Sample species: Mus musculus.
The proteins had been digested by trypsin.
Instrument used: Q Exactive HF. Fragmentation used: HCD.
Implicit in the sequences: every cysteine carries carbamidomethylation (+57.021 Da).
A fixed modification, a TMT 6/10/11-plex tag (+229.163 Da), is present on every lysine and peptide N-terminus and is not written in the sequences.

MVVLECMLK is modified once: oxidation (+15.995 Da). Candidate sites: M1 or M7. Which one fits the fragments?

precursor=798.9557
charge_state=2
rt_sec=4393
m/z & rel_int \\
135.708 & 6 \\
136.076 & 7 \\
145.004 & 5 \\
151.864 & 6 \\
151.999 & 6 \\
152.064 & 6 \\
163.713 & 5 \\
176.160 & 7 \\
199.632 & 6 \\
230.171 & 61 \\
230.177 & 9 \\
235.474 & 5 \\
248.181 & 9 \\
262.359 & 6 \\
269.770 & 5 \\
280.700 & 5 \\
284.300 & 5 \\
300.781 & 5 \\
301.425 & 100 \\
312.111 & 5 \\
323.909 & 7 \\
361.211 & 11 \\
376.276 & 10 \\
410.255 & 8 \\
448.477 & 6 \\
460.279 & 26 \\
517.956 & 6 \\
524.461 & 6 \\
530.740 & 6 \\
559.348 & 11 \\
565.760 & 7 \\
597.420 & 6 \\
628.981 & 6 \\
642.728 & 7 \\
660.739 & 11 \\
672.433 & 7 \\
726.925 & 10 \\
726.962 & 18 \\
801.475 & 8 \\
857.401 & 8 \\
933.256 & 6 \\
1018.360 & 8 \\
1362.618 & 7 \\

The modification is on M7: MVVLECM(ox)LK. Supporting ion data: b1 at 361.211, b2 at 460.279 and b3 at 559.348. Fit: M7, not M1.

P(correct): 99%
Peak assignments:
intact tag	230.171
b1	361.211
y1	376.276
b2	460.279
b3	559.348
b4	672.433
b5	801.475